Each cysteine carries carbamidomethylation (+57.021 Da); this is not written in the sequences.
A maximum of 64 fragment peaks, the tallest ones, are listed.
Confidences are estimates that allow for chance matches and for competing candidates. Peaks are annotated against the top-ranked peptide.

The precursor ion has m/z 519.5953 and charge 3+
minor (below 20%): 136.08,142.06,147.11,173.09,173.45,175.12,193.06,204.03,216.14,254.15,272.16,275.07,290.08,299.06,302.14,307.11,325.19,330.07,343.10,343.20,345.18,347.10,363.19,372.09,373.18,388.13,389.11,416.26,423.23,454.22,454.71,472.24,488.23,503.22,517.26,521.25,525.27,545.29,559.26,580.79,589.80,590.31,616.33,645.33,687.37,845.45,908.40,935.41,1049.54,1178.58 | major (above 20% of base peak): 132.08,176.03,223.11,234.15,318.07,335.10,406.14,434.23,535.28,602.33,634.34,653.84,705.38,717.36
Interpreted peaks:
* 175.12 = y1 +R
* 416.26 = y3 +QL
* 602.33 = y5 +GE
* 717.36 = y6 +D
* 845.45 = y7 +K
* 423.23 = y7^2
* 1049.54 = y9 +GF
* 525.27 = y9^2
* 1178.58 = y10 +E
* 589.80 = y10^2
* 653.84 = y11^2 +K
* 580.79 = y10-H2O^2
* 645.33 = y11-NH3^2
* 223.11 = a2
* 136.08 = imm Y
ID: SYKEGFKDGEQLR (prob. 99%)
Formula: C68H105N19O23
Monoisotopic mass: 1555.7631 Da
Precursor mass error: +0.6 ppm
Matched intensity: 20%
Protein match: ADP-L-glycero-D-manno-heptose-6-epimerase (hldD, Q8RIA5)
Residues: 207-219
Precursor neutral mass: 1555.764 Da

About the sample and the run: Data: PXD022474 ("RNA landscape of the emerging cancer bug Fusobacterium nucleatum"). Species of origin: Fusobacterium nucleatum subsp. nucleatum ATCC 23726. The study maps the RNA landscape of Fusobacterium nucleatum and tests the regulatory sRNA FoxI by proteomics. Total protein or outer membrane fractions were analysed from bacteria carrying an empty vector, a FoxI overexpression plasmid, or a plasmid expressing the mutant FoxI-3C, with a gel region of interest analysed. Sample conditions: strain: ATCC 23726. Proteolysis was carried out with trypsin. Fragmentation: HCD; instrument: Orbitrap Fusion.